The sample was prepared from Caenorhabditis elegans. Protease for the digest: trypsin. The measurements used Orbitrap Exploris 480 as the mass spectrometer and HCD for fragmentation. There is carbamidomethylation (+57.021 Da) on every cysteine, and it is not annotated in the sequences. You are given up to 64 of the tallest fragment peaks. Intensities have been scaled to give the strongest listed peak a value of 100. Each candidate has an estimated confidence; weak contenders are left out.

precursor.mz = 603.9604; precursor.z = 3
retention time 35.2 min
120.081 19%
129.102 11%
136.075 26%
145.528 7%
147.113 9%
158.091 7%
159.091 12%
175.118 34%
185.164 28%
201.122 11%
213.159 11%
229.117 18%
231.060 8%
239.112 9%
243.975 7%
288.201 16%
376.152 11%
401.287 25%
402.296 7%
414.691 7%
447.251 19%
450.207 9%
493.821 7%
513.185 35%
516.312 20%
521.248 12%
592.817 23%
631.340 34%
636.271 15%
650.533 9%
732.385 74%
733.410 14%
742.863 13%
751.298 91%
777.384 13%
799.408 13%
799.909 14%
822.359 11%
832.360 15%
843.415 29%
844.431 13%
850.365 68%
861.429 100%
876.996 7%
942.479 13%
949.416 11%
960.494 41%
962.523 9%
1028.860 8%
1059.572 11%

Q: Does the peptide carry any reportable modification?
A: No modifications to list.

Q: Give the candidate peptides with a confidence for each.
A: HTPGGADDVVETDDLIR (0.99)

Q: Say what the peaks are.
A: y1-NH3 at 158.091, y1 at 175.118, int. VE-CO at 201.122, int. VE at 229.117, int. DD at 231.060, b2 at 239.112, y2 at 288.201, b8++ at 376.152, y3 at 401.287, b5 at 450.207, y4 at 516.312, b6 at 521.248, y5 at 631.340, b7 at 636.271, y6 at 732.385, b8 at 751.298, b9-H2O at 832.360, y7-H2O at 843.415, b9 at 850.365, y7 at 861.429, y8-H2O at 942.479, y8 at 960.494, y9 at 1059.572

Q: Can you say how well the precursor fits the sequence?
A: From the calculated m/z, 603.9586, an error of +2.9 ppm follows.

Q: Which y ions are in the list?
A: y1, y2, y3, y4, y5, y6, y7, y8 and y9.

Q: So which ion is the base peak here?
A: m/z 861.429 = y7; the last 7 residues (ETDDLIR), charge 1+.